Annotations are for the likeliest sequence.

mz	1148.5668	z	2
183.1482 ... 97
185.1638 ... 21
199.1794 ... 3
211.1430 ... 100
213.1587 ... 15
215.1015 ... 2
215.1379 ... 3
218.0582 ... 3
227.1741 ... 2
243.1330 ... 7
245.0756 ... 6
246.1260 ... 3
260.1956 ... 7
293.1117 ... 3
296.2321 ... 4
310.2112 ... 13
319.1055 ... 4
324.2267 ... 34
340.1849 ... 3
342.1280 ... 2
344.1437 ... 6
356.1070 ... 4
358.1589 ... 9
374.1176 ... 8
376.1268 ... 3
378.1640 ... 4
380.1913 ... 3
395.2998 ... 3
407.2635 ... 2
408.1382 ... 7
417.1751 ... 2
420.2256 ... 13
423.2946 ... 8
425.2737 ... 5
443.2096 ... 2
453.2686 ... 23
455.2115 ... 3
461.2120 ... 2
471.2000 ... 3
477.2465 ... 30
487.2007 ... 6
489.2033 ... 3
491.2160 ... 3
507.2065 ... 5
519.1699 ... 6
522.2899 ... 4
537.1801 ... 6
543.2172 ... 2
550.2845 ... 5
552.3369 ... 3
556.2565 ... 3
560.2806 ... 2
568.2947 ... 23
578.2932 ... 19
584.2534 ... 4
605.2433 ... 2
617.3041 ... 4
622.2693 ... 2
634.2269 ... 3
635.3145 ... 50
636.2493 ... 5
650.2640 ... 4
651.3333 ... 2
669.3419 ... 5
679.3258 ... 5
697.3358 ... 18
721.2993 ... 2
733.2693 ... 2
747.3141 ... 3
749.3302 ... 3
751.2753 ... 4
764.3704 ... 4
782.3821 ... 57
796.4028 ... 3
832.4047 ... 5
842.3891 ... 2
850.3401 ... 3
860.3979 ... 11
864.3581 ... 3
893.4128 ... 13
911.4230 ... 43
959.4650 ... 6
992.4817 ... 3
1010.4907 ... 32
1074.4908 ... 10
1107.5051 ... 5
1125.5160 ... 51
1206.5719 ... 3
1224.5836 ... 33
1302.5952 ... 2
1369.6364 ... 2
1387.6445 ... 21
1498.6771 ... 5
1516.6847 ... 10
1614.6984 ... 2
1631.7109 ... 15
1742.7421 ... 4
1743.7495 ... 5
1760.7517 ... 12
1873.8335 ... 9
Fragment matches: 183.1482 -> internal IP-CO, 185.1638 -> a2, 199.1794 -> internal II-CO, 211.1430 -> internal IP, 213.1587 -> b2, 215.1015 -> internal VD, 215.1379 -> internal IE-CO, 218.0582 -> internal GC(cam), 227.1741 -> internal II, 243.1330 -> internal IE, 245.0756 -> internal ED, 260.1956 -> y2, 293.1117 -> internal EY, 310.2112 -> b3, 319.1055 -> internal TGC(cam), 324.2267 -> internal IPI, 344.1437 -> internal DVE, 356.1070 -> internal EDE-H2O, 358.1589 -> internal IED, 374.1176 -> internal EDE, 376.1268 -> internal GTGC(cam), 378.1640 -> internal YVD, 395.2998 -> a4, 408.1382 -> internal DEY, 420.2256 -> y3, 423.2946 -> b4, 443.2096 -> internal VDVE, 453.2686 -> internal PIIE, 477.2465 -> y4, 487.2007 -> internal IEDE, 507.2065 -> internal DEYV, 537.1801 -> internal EDEY, 560.2806 -> y5-H2O, 568.2947 -> internal PIIED, 578.2932 -> y5, 617.3041 -> y6-H2O, 635.3145 -> y6, 697.3358 -> internal PIIEDE, 764.3704 -> y7-H2O, 782.3821 -> y7, 893.4128 -> y8-H2O, 911.4230 -> y8, 992.4817 -> y9-H2O, 1010.4907 -> y9, 1107.5051 -> y10-H2O, 1125.5160 -> y10, 1206.5719 -> y11-H2O, 1224.5836 -> y11, 1369.6364 -> y12-H2O, 1387.6445 -> y12, 1498.6771 -> y13-H2O, 1516.6847 -> y13, 1614.6984 -> y14-NH3, 1631.7109 -> y14, 1742.7421 -> y15-H2O, 1743.7495 -> y15-H2O iso1, 1760.7517 -> y15, 1873.8335 -> y16
Peptide call: VIPIIEDEYVDVEFGTGC(cam)LK
Estimated confidence: secure, 99%
Modifications: carbamidomethylation on C18
Elemental formula: C104H162N22O34S
Calculated mass: 2295.1345 Da
Error: -6.7 ppm
Explained intensity: 86%
Cleavages seen: 17 of 19
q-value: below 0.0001
Precursor neutral mass: 2295.119 Da

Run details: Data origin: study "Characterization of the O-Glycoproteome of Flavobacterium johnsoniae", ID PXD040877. Taxon: Flavobacterium johnsoniae UW101. Recorded for this sample: strain: UW101; material: soluble fraction; extract: SDS-PAGE gel bands, trypsin digest. Proteolysis was carried out with trypsin. Instrument used: Orbitrap Fusion Lumos.